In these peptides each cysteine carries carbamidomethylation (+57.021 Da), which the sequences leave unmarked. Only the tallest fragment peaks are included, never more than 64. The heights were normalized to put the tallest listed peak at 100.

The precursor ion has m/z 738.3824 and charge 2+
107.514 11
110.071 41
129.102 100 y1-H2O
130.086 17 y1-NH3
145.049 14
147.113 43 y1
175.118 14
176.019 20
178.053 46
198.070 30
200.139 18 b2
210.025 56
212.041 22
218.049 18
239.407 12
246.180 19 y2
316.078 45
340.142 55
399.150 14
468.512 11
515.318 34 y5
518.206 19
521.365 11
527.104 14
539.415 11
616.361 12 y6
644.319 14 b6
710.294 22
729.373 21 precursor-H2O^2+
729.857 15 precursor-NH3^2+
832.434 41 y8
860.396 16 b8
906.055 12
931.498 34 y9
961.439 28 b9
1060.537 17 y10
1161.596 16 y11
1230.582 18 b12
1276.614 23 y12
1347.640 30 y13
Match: KADTEVSETPTAVK, probability 99%
Mods: none; Elemental formula: C62H106N16O25; Precursor mass error: -0.9 ppm; Share of listed intensity explained: 51%; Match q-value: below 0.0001; Residues whose order the peaks leave open: S7-E8, P10-A12

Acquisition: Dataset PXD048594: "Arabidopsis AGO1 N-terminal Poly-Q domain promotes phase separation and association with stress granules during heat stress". The sample originates from Arabidopsis thaliana. GFP-AGO1 was immunoprecipitated from Arabidopsis seedlings after 1 h heat stress at 37°C and its interacting proteins were identified by mass spectrometry. Enrichment was measured against Col-0 and GFP-only control IPs. The sample: material: seedlings, GFP immunoprecipitate. Enzyme used for proteolysis: trypsin. Acquisition was done on Q Exactive Plus.